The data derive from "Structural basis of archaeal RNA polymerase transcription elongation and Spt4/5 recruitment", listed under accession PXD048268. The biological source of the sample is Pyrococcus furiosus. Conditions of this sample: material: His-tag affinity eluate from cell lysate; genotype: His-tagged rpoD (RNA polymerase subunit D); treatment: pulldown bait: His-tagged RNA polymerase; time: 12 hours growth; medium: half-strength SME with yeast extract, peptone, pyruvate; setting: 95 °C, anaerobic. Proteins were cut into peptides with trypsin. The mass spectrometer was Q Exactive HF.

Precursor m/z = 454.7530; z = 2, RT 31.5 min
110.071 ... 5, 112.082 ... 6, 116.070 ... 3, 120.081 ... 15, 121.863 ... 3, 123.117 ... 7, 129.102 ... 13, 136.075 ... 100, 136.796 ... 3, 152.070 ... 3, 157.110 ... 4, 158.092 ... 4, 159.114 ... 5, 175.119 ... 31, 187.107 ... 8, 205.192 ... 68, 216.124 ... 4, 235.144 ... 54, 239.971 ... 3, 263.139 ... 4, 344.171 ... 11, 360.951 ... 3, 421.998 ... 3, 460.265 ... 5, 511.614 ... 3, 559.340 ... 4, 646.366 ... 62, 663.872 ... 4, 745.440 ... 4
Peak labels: y1 +R at 175.119 | y3 +VW at 460.265 | y4 +V at 559.340 | y5 +S at 646.366 | y6 +V at 745.440 | b2 +YV at 263.139 | y1-H2O at 157.110 | y1-NH3 at 158.092 | y2-NH3 at 344.171 | a2 at 235.144 | int. VS-CO at 159.114 | int. VS at 187.107 | Imm-Y at 136.075
Possible sequences:
1. YVSVVWR - 99%
Monoisotopic mass: 907.4916 Da
Share of listed intensity explained: 67%
Bond coverage: 5 of 6
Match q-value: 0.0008
Neutral mass: 907.491 Da
Stretches of unproven order: V5-W6